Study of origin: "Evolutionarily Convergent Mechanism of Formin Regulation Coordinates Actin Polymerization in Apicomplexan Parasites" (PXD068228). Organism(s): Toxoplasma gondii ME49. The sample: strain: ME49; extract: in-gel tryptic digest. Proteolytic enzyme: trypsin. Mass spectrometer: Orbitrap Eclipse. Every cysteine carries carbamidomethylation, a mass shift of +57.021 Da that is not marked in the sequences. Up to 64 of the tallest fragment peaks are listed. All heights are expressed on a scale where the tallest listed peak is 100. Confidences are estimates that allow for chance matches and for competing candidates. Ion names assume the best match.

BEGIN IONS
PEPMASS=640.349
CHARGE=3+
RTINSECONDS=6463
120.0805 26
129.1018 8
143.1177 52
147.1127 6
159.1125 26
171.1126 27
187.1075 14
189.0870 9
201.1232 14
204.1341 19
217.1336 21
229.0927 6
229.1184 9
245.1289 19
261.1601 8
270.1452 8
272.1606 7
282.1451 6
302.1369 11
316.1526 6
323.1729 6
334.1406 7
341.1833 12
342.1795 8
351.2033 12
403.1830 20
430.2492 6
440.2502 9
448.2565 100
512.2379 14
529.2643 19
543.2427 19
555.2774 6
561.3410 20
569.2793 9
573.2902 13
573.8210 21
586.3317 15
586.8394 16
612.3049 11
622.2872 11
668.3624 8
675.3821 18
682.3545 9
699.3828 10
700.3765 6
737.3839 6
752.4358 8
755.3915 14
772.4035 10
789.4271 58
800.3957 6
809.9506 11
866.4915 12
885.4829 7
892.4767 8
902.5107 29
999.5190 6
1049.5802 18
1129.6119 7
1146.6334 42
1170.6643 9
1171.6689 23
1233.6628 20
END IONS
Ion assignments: y1 147.1127; y2 204.1341; y3 351.2033; y4 448.2565; y5 561.3410; y6 675.3821; y7 789.4271; y8 902.5107; y9 1049.5802; y10 1146.6334; y10^2 573.8210; y11 1233.6628; b2 171.1126; b3 272.1606; b6 573.2902; y1-H2O 129.1018; y2-NH3 187.1075; y4-H2O 430.2492; y7-NH3 772.4035; y8-NH3 885.4829; y10-NH3 1129.6119; b4-H2O 341.1833; b5-H2O 440.2502; b6-H2O 555.2774; b7-H2O 668.3624; b8-H2O 755.3915; b10-H2O 999.5190; a2 143.1177; internal TS 189.0870; internal VT 201.1232; internal PF-CO 217.1336; internal NN 229.0927; internal DI 229.1184; internal PF 245.1289; internal FI 261.1601; internal SVD 302.1369; internal DIS 316.1526; internal INN 342.1795; internal TSVD 403.1830; internal PFINNL 699.3828; imm. F 120.0805
Proposed sequence: AVTSVDISPFINNLPFGK (99%)
Mods: none; Chemical formula: C89H139N21O26; Calculated monoisotopic mass: 1918.0200 Da; Organism: Toxoplasma gondii; Precursor neutral mass: 1918.025 Da; Stretches of unproven order: A1-V2, S4-D6